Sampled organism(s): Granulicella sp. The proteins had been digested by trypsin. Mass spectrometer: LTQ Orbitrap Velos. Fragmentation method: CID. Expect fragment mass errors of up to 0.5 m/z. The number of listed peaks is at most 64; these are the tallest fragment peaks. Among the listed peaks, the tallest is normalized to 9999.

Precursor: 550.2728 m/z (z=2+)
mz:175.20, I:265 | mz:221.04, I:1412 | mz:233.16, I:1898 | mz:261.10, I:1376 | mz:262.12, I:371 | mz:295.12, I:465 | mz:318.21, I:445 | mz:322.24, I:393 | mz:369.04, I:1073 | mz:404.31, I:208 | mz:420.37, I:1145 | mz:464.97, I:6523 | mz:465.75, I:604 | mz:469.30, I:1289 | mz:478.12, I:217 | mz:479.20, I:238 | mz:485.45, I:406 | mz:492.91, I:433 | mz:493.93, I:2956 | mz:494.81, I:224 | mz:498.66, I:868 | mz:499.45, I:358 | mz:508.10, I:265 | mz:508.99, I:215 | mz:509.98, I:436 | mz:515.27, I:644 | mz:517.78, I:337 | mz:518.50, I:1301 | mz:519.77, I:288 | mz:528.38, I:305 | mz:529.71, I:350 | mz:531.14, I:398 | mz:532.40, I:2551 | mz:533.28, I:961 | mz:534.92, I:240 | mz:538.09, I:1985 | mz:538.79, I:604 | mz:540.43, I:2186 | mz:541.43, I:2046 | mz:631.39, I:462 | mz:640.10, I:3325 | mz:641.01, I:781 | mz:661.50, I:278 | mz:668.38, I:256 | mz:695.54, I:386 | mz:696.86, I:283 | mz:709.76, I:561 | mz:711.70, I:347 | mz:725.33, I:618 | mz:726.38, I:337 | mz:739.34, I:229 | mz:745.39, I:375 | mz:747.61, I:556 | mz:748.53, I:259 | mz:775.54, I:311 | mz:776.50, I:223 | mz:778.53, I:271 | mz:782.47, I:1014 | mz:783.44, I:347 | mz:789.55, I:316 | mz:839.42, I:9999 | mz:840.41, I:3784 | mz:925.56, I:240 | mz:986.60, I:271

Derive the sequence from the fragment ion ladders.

The precursor ion (m/z 550.2728, charge 2+) has a neutral mass of 1098.531 Da.

y ions read from the C-terminal end; the starting point is water plus a proton (19.018):
y1 175.20: +156.18 = R
y2 322.24: +147.04 = maybe F, or M(+15.99)
y3 469.30: +147.06 = F
y4 540.43: +71.13 = A
y5 668.38: +127.95 = K/Q
y6 725.33: +56.95 = G
y7 782.47: +57.14 = G
y8 839.42: +56.95 = G
y9 986.60: +147.18 = F
From the last y ion to the intact peptide (MH+): 112.94 = L/I

b ladder (N-terminus first), start = proton (1.007):
b2 261.10: +260.09 = perhaps E + M, or F + L/I, or L/I + M(+15.99), or P + Y (order unknown)
b3 318.21: +57.11 = G
b 631.39: +313.18 = unidentified residues
b 778.53: +147.14 = F
b 925.56: +147.03 = maybe F, or M(+15.99)
End of the b ladder to MH+ - H2O: 155.97 = R

What the steps support is LFGGG(K/Q)AF[147.03]R; they leave the rest open. L = Leu or Ile.

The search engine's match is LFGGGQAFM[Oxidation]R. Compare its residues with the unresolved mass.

147.03 = M[Oxidation] (calculated 147.035)
Its calculated mass is 1098.528 Da, and the precursor gives 1098.531.

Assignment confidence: confident
Marked peaks: 839.42 (y8) | 840.41 (y8 isotope) | 493.93 (y9^2+) | 532.40 (a6) | 540.43 (y4) | 233.16 (a2) | 261.10 (b2) | 469.30 (y3) | 420.37 (y8^2+) | 782.47 (y7) | 725.33 (y6) | 631.39 (b7) | 318.21 (b3) | 322.24 (y2) | 783.44 (y7 isotope) | 726.38 (y6 isotope) | 986.60 (y9) | 778.53 (b8) | 175.20 (y1) | 668.38 (y5) | 925.56 (b9)